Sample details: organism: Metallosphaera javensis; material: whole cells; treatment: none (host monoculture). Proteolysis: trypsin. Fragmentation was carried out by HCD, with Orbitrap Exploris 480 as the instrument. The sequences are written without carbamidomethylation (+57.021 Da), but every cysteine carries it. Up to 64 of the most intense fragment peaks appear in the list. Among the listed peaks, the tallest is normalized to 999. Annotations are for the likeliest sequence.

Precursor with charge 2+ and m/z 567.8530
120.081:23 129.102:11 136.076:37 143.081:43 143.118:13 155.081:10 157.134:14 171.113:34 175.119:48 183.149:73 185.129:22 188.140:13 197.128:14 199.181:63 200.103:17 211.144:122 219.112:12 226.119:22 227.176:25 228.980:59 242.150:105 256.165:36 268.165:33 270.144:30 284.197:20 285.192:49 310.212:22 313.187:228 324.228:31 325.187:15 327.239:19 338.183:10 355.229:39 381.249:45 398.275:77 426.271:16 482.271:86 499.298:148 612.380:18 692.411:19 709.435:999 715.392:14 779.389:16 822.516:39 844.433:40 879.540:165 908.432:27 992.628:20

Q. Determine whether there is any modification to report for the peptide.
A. Nope.

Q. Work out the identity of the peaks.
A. 175.119 = y1 +R, 499.298 = y4 +PQV, 612.380 = y5 +I, 709.435 = y6 +P, 822.516 = y7 +L, 879.540 = y8 +G, 992.628 = y9 +L, 143.081 = b2 +AA, 256.165 = b3 +L, 313.187 = b4 +G, 426.271 = b5 +L, 482.271 = y4-NH3, 692.411 = y6-NH3, 285.192 = a4, 398.275 = a5, 143.118 = internal LG-CO, 157.134 = internal AL-CO, 171.113 = internal LG, 183.149 = internal LP-CO, 185.129 = internal AL, 211.144 = internal LP, 226.119 = internal PQ, 242.150 = internal ALG, 268.165 = internal GLP, 284.197 = internal LGL, 324.228 = internal LPI, 325.187 = internal PQV, 381.249 = internal LGLP

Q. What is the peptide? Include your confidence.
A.
1) AALGLPIPQVR: 99%

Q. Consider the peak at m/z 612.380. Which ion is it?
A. The ion y5 accounts for m/z 612.380: the last 5 residues (IPQVR), charge 1+.

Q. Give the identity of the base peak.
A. The peak at m/z 709.435 belongs to y6, i.e. the last 6 residues (PIPQVR), charge 1+.

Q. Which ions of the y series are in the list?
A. y1, y4, y5, y6, y7, y8 and y9.